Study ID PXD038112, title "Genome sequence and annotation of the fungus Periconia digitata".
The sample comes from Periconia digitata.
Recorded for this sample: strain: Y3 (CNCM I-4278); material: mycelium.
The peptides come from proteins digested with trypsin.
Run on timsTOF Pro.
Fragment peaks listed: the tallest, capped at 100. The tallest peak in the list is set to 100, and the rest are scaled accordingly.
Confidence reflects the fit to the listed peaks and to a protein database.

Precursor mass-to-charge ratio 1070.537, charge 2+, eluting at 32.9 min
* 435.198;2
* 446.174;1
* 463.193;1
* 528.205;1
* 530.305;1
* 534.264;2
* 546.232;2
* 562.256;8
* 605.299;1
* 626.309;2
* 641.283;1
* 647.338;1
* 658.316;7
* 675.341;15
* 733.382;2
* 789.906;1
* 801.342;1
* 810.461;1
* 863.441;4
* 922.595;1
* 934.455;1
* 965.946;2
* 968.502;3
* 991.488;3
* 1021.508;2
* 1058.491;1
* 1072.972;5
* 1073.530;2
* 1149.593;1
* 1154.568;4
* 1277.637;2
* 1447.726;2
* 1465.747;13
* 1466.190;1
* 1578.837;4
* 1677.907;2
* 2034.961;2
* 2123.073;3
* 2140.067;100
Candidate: ANNYVLPTIYQGNYSPVAR (fairly high)
Theoretical neutral mass: 2139.0749 Da
Bonds covered: 6 of 18
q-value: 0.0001
Protein match: NADP-dependent oxidoreductase domain-containing protein (PDIGIT_LOCUS3371, A0A9W4U8X3)
Residues: 149-167
Protein's organism: Periconia digitata
Residues the ladder does not order: A1-Y4, P7-I9, G12-R19
Identified fragments:
m/z 435.198: a4
m/z 446.174: b4-17
m/z 463.193: b4
m/z 534.264: a5
m/z 562.256: b5
m/z 658.316: b6-17
m/z 675.341: b6
m/z 733.382: y13(2+)
m/z 789.906: y14(2+)
m/z 863.441: y8
m/z 968.502: b9-18
m/z 991.488: y9
m/z 1149.593: b10
m/z 1154.568: y10
m/z 1277.637: b11
m/z 1447.726: y13-18
m/z 1465.747: y13
m/z 1578.837: y14
m/z 1677.907: y15
m/z 2140.067: p